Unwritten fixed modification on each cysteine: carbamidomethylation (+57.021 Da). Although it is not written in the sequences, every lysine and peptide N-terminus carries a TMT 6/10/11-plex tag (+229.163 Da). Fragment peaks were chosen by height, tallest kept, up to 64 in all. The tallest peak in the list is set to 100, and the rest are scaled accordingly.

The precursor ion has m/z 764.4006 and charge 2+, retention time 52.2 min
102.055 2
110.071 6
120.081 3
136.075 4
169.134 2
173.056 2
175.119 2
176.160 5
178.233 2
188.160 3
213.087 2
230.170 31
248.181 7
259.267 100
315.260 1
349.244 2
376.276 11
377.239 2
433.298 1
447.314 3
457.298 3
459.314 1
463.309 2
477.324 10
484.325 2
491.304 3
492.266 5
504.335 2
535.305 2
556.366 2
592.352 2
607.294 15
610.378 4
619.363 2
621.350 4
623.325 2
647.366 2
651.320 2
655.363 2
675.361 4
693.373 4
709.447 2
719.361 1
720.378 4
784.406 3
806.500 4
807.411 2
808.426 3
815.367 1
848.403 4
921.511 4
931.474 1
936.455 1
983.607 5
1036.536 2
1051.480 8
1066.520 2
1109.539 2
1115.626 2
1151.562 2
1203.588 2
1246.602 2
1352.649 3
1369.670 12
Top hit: FDDLSEDTK
Certainty: 0.99
Molecular formula: C61[13C]8H108N12[15N]2O24 | Calculated mass: 1526.7870 Da | Mass error: -0.2 ppm | Protein match: Carboxypeptidase 1 (ypwA, P50848) | Protein positions: 74-82
Fragment matches: 102.055 [Imm-E]; 120.081 [Imm-F]; 230.170 [cleaved tag]; 349.244 [a1]; 376.276 [y1]; 377.239 [b1]; 459.314 [y2-H2O]; 477.324 [y2]; 492.266 [b2]; 592.352 [y3]; 607.294 [b3]; 720.378 [b4]; 807.411 [b5]; 808.426 [y5]; 921.511 [y6]; 936.455 [b6]; 1036.536 [y7]; 1051.480 [b7]; 1151.562 [y8]

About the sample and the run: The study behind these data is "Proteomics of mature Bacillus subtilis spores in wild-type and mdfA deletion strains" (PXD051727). Organism: Bacillus subtilis PY79. Recorded for this sample: strain: PY79; material: mature spores; extract: high pH reversed-phase peptide fraction; fraction: 2. Enzymatic digestion was performed using trypsin. Spectra were acquired on Orbitrap Fusion.